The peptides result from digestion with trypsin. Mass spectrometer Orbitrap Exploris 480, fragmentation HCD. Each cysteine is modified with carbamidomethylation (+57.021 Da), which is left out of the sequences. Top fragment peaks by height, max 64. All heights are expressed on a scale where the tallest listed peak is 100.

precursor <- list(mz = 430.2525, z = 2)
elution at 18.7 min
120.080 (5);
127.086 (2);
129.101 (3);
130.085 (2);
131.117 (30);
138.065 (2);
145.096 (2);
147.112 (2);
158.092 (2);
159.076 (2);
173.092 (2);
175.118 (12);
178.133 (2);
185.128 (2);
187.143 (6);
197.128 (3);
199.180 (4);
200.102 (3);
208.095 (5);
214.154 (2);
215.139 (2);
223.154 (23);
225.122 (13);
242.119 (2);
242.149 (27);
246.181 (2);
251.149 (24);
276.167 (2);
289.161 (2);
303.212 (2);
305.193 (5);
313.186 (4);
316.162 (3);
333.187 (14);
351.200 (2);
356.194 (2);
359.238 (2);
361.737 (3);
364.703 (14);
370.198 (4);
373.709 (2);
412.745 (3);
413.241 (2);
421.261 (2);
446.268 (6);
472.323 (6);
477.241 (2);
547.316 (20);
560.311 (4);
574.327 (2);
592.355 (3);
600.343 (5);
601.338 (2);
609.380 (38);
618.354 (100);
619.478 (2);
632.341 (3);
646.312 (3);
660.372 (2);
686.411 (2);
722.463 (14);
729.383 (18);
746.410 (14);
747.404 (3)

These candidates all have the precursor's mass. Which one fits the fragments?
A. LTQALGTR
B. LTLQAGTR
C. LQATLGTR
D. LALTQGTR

Which one? C, LQATLGTR. For the b and y ions, the match counts are 7 for A, 6 for B, 10 for C and 6 for D.

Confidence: high, 99%
Fragment ions: int AT-CO = 145.10, y1-NH3 = 158.09, int GT = 159.08, int AT = 173.09, y1 = 175.12, int TL-CO = 187.14, int TL-H2O = 197.13, int QA = 200.10, a2 = 214.15, int TL = 215.14, b2-NH3 = 225.12, b2 = 242.15, y2 = 276.17, b3 = 313.19, y3-NH3 = 316.16, y3 = 333.19, y7-H2O 2+ = 364.70, y7 2+ = 373.71, y4 = 446.27, y5 = 547.32, y6-H2O = 600.34, y6 = 618.35, y7-NH3 = 729.38, y7 = 746.41